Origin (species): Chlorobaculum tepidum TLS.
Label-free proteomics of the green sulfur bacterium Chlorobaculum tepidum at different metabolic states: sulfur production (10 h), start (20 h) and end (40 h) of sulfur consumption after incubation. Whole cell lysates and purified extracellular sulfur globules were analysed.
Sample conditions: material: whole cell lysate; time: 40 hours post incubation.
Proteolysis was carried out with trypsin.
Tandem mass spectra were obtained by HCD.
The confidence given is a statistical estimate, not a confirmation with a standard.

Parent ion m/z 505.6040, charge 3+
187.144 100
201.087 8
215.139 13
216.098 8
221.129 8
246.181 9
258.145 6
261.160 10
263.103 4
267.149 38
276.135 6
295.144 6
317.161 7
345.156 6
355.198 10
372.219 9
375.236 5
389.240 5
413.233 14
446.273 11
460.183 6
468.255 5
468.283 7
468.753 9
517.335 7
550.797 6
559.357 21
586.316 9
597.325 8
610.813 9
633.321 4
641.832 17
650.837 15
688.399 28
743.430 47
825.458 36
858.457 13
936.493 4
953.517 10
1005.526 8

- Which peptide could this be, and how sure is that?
  TIEAFQHELASIR
Est. probability: 99%

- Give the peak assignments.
  375.236 y3 +SIR, 446.273 y4 +A, 559.357 y5 +L, 688.399 y6 +E, 825.458 y7 +H, 413.233 y7++, 953.517 y8 +Q, 550.797 y9++ +F, 586.316 y10++ +A, 650.837 y11++ +E, 215.139 b2 +TI, 936.493 y8-NH3, 468.255 y8-H2O++, 468.753 y8-NH3++, 641.832 y11-H2O++, 187.144 a2, 201.087 int. EA, 276.135 int. FQ

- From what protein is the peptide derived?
  Ribosome-recycling factor (frr, Q8KC49), residues 17 to 29.

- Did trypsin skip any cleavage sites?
  None present.

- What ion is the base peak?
  The m/z 187.144 peak is a2, meaning the first 2 residues (TI), charge 1+, minus CO.